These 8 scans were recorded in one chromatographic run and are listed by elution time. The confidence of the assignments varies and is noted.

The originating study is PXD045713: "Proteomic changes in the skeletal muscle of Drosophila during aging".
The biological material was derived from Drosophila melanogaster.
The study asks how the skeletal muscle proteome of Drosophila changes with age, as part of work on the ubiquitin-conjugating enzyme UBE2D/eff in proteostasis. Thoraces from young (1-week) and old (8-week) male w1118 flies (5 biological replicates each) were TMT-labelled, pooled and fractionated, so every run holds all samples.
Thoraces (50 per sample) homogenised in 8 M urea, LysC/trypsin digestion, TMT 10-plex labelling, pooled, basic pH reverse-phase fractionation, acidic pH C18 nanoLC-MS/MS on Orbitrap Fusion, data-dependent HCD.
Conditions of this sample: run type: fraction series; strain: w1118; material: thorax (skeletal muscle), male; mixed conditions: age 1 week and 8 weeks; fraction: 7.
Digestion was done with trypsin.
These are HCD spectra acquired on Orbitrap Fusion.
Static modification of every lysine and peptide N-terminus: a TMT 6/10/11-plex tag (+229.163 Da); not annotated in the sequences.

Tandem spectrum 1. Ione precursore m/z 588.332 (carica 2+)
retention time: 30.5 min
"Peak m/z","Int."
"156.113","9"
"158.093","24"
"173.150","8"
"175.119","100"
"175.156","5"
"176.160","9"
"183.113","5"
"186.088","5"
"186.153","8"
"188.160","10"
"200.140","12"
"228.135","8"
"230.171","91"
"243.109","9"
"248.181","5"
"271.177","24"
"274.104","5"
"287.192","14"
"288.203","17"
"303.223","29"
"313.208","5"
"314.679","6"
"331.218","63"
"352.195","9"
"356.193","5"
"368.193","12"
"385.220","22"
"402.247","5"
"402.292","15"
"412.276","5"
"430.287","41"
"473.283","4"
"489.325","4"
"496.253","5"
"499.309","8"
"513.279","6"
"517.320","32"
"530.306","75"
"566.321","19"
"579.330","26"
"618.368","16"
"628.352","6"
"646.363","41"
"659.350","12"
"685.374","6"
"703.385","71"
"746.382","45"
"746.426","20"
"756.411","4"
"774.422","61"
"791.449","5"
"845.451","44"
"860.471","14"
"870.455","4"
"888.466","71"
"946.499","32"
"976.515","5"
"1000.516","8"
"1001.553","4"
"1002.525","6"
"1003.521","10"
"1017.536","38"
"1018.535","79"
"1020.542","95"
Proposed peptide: TVSEGANLR
Confidence: near certain
Modified residues: only the fixed ones
Formula: C46[13C]4H87N14[15N]O17
Protein: Stretchin-Mlck, isoform U (Strn-Mlck, A0A0B4KG35)
Marked peaks: 158.09 y1-NH3+ | 175.12 y1+ | 186.09 int(AN) | 200.14 int(NL-CO) | 228.14 int(NL) | 230.17 whole tag | 243.11 int(GAN) | 271.18 y2-NH3+ | 274.10 int(SEG) | 288.20 y2+ | 303.22 a1+ | 331.22 b1+ | 356.19 int(GANL) | 385.22 y3-NH3+ | 402.25 y3+ | 402.29 a2+ | 412.28 b2-H2O+ | 430.29 b2+ | 473.28 y4+ | 489.33 a3+ | 499.31 b3-H2O+ | 513.28 y5-NH3+ | 517.32 b3+ | 530.31 y5+ | 579.33 prec-H2O++ | 618.37 a4+ | 628.35 b4-H2O+ | 646.36 b4+ | 659.35 y6+ | 685.37 b5-H2O+ | 703.39 b5+ | 746.38 y7+ | 746.43 a6+ | 756.41 b6-H2O+ | 774.42 b6+ | 845.45 y8+ | 860.47 a7+ | 870.46 b7-H2O+ | 888.47 b7+ | 1001.55 b8+

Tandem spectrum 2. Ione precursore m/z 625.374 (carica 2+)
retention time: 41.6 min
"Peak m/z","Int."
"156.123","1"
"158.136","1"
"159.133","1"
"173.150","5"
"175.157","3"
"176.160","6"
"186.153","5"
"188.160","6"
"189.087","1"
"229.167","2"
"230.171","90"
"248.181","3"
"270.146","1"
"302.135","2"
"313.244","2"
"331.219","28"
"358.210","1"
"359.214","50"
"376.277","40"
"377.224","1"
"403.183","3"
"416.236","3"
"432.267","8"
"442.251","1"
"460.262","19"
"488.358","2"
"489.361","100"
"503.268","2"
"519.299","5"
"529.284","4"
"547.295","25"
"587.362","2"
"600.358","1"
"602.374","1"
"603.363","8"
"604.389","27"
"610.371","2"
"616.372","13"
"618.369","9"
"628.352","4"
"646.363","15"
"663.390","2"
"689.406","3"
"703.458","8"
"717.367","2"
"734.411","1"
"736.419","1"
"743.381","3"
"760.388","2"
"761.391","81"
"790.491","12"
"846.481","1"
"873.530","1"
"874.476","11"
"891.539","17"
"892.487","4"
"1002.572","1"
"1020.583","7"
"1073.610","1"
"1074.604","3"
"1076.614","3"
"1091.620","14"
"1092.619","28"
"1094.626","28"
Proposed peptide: ETSVDLK
Confidence: likely
Other possibilities: ETSVDIK - long shot
I/L variants: identical fragment masses.
Marked peaks, taking the likeliest candidate: 189.09 int(TS) | 230.17 whole tag | 302.14 int(SVD) | 331.22 a1+ | 359.21 b1+ | 376.28 y1+ | 403.18 int(TSVD) | 432.27 a2+ | 442.25 b2-H2O+ | 460.26 b2+ | 489.36 y2+ | 519.30 a3+ | 529.28 b3-H2O+ | 547.30 b3+ | 587.36 y3-NH3+ | 604.39 y3+ | 616.37 prec-H2O++ | 618.37 a4+ | 628.35 b4-H2O+ | 646.36 b4+ | 703.46 y4+ | 743.38 b5-H2O+ | 761.39 b5+ | 790.49 y5+ | 846.48 a6+ | 873.53 y6-H2O+ | 874.48 b6+ | 891.54 y6+

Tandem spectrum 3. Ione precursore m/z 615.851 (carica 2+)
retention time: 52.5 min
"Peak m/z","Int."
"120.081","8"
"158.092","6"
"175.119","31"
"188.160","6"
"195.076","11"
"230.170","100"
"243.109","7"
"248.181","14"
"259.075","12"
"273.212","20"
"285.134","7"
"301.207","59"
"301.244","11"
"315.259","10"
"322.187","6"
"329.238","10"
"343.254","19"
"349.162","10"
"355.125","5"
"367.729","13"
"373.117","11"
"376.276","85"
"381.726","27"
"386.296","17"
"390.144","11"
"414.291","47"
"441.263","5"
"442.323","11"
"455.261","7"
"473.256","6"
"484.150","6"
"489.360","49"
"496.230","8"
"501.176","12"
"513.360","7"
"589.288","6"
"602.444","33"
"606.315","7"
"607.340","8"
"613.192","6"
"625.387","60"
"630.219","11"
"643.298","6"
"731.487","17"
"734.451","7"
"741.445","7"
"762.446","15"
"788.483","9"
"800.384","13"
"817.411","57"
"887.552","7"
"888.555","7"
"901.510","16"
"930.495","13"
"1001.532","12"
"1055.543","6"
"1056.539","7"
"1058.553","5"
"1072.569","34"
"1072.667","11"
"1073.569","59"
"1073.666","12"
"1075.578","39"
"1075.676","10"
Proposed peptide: AIPNHFFR
Confidence: near certain
Modified residues: only the fixed ones
Formula: C56[13C]4H88N15[15N]O12
Marked peaks: 120.08 Imm-F | 158.09 y1-NH3+ | 175.12 y1+ | 230.17 whole tag | 273.21 a1+ | 301.21 b1+ | 322.19 y2+ | 349.16 int(PNH) | 381.73 b5++ | 386.30 a2+ | 414.29 b2+ | 455.26 b6++ | 496.23 int(PNHF) | 589.29 y4-NH3+ | 606.32 y4+ | 607.34 prec-NH3++ | 625.39 b4+ | 643.30 int(PNHFF) | 734.45 a5+ | 762.45 b5+ | 800.38 y6-NH3+ | 817.41 y6+ | 930.50 y7+

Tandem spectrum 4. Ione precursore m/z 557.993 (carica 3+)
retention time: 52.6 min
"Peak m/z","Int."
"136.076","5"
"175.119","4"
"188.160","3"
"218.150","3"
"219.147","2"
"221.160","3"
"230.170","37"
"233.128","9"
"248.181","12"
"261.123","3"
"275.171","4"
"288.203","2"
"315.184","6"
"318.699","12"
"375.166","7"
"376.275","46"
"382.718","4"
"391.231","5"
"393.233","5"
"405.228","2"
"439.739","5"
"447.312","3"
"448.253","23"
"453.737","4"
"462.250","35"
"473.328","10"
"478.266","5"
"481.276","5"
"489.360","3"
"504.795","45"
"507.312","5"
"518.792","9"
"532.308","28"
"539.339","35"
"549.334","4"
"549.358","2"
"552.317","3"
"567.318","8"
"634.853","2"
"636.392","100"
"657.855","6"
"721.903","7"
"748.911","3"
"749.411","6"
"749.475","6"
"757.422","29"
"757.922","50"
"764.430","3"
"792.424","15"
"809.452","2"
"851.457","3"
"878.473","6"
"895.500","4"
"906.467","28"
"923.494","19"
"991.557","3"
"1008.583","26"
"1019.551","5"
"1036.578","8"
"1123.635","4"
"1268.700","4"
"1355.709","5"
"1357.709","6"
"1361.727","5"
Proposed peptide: YRPYNIPYK
Confidence: near certain
Modified residues: only the fixed ones
Formula: C75[13C]8H124N16[15N]2O18
Protein: Intermembrane lipid transfer protein Vps13 (Vps13, A1Z713)
Marked peaks: 136.08 Imm-Y | 230.17 whole tag | 233.13 int(PY-CO) | 261.12 int(PY) | 275.17 b2++ | 315.18 b3-NH3++ | 318.70 y3++ | 375.17 int(PYN) | 376.28 y1+ | 393.23 b1+ | 405.23 b4++ | 453.74 b5-NH3++ | 462.25 b5++ | 518.79 b6++ | 532.31 b2-NH3+ | 539.34 y2+ | 549.33 b2+ | 552.32 prec-NH3+++ | 567.32 b7++ | 636.39 y3+ | 749.48 y4+ | 792.42 b4-NH3+ | 809.45 b4+ | 895.50 a5+ | 906.47 b5-NH3+ | 923.49 b5+ | 1008.58 a6+ | 1019.55 b6-NH3+ | 1036.58 b6+ | 1123.64 y7+

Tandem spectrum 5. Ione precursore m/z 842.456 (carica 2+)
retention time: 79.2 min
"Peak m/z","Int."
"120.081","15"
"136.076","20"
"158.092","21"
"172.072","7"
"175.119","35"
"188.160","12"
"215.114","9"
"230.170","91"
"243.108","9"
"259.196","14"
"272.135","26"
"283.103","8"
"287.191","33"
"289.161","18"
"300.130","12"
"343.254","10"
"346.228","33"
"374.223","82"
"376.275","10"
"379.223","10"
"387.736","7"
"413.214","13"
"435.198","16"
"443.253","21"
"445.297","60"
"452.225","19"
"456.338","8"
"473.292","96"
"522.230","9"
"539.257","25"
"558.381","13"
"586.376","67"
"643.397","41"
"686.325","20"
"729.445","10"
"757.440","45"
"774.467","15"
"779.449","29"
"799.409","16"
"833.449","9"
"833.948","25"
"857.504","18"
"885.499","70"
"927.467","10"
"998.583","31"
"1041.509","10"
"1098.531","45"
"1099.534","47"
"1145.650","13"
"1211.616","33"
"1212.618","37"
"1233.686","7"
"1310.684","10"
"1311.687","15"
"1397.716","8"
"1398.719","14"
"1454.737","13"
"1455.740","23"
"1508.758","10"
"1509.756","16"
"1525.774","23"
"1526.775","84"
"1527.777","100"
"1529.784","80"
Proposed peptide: GSVLGNQLFSYGGR
Confidence: near certain
Modified residues: only the fixed ones
Formula: C72[13C]4H119N20[15N]O22
Protein: Terribly reduced optic lobes, isoform BD (trol, A0ACD4DAU3)
Marked peaks: 120.08 Imm-F | 136.08 Imm-Y | 158.09 y1-NH3+ | 172.07 int(GN) | 175.12 y1+ | 215.11 y2-NH3+ | 230.17 whole tag | 243.11 int(NQ) | 259.20 a1+ | 272.14 y3-NH3+ | 287.19 b1+ | 289.16 y3+ | 300.13 int(GNQ) | 346.23 a2+ | 374.22 b2+ | 413.21 int(LGNQ) | 435.20 y4-NH3+ | 445.30 a3+ | 452.23 y4+ | 473.29 b3+ | 522.23 y5-NH3+ | 539.26 y5+ | 558.38 a4+ | 586.38 b4+ | 643.40 b5+ | 686.33 y6+ | 729.45 a6+ | 757.44 b6+ | 799.41 y7+ | 833.45 prec-H2O++ | 833.95 prec-NH3++ | 857.50 a7+ | 885.50 b7+ | 927.47 y8+ | 998.58 b8+ | 1041.51 y9+ | 1098.53 y10+ | 1099.53 y10+ isotope | 1145.65 b9+ | 1211.62 y11+ | 1212.62 y11+ isotope | 1310.68 y12+ | 1311.69 y12+ isotope | 1397.72 y13+

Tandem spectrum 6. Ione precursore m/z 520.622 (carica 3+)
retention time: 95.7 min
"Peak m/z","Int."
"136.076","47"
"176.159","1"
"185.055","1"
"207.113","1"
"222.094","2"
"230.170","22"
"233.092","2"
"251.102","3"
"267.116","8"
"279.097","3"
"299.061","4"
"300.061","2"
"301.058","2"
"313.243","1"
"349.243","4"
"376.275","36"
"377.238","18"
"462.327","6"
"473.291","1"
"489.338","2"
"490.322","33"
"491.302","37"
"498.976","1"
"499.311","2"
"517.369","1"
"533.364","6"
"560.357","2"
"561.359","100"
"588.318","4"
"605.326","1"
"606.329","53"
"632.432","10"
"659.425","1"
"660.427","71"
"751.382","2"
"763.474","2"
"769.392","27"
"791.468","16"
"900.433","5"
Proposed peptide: FIAVMYDDK
Confidence: near certain
Modified residues: only the fixed ones
Formula: C67[13C]8H116N12[15N]2O19S
Protein: AT21416p (Past1, Q8T8W3)
Marked peaks: 136.08 Imm-Y | 230.17 whole tag | 251.10 int(YD-CO) | 279.10 int(YD) | 349.24 a1+ | 376.28 y1+ | 377.24 b1+ | 462.33 a2+ | 473.29 y2-H2O+ | 490.32 b2+ | 491.30 y2+ | 533.36 a3+ | 561.36 b3+ | 588.32 y3-H2O+ | 606.33 y3+ | 632.43 a4+ | 660.43 b4+ | 751.38 y4-H2O+ | 763.47 a5+ | 769.39 y4+ | 791.47 b5+ | 900.43 y5+

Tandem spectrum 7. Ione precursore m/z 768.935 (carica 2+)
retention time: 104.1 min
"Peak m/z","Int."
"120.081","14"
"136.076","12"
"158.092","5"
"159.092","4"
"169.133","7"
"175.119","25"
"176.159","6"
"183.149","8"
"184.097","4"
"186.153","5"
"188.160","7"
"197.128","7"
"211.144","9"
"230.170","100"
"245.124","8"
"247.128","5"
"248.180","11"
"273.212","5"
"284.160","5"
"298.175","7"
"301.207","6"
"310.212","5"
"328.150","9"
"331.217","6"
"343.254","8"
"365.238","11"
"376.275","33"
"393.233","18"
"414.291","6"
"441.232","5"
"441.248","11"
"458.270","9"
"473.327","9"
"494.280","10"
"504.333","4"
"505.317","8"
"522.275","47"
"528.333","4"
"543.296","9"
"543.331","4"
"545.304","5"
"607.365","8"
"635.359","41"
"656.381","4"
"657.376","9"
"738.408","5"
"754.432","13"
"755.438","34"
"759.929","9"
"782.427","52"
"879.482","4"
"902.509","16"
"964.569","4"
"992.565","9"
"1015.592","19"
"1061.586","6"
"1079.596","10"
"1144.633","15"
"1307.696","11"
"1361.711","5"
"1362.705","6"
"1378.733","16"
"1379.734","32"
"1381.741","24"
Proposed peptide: YELFPLSPVSR
Confidence: near certain
Modified residues: only the fixed ones
Formula: C70[13C]4H114N15[15N]O19
Marked peaks: 120.08 Imm-F | 136.08 Imm-Y | 158.09 y1-NH3+ | 169.13 int(PV-CO) | 175.12 y1+ | 183.15 int(PL-CO) | 197.13 int(PV) | 211.14 int(PL) | 230.17 whole tag | 245.12 y2-NH3+ | 284.16 int(SPV) | 298.18 int(PLS) | 365.24 a1+ | 393.23 b1+ | 441.25 y4-NH3+ | 458.27 y4+ | 494.28 a2+ | 522.28 b2+ | 545.30 y5+ | 607.37 a3+ | 635.36 b3+ | 738.41 y7-NH3+ | 754.43 a4+ | 755.44 y7+ | 759.93 prec-H2O++ | 782.43 b4+ | 879.48 b5+ | 902.51 y8+ | 964.57 a6+ | 992.57 b6+ | 1015.59 y9+ | 1061.59 b7-H2O+ | 1079.60 b7+ | 1144.63 y10+

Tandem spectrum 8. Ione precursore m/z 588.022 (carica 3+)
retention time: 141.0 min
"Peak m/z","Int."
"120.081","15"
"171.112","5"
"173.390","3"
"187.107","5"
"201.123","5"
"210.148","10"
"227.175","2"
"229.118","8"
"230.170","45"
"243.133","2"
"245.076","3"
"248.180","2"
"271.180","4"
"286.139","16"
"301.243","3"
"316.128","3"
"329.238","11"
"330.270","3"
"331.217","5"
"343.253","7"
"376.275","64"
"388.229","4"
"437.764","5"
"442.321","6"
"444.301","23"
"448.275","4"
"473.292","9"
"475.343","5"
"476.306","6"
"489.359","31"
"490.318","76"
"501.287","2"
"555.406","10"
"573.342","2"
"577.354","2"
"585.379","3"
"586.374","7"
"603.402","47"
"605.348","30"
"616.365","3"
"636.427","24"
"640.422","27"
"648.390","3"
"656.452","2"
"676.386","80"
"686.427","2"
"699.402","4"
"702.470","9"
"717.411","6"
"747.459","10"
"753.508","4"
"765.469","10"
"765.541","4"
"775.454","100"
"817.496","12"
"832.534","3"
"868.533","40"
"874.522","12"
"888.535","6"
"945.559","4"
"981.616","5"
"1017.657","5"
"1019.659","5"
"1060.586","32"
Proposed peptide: VFEAVVADVLNK
Confidence: near certain
Modified residues: only the fixed ones
Formula: C76[13C]8H138N16[15N]2O22
Protein: Intermembrane lipid transfer protein Vps13 (Vps13, A1Z713)
Marked peaks: 120.08 Imm-F | 171.11 int(AV) | 230.17 whole tag | 286.14 int(VAD) | 301.24 a1+ | 329.24 b1+ | 376.28 y1+ | 473.29 y2-NH3+ | 476.31 b2+ | 490.32 y2+ | 577.35 a3+ | 586.37 y3-NH3+ | 603.40 y3+ | 605.35 b3+ | 648.39 a4+ | 676.39 b4+ | 702.47 y4+ | 717.41 y11++ | 747.46 a5+ | 775.45 b5+ | 817.50 y5+ | 874.52 b6+ | 888.54 y6+ | 945.56 b7+ | 1060.59 b8+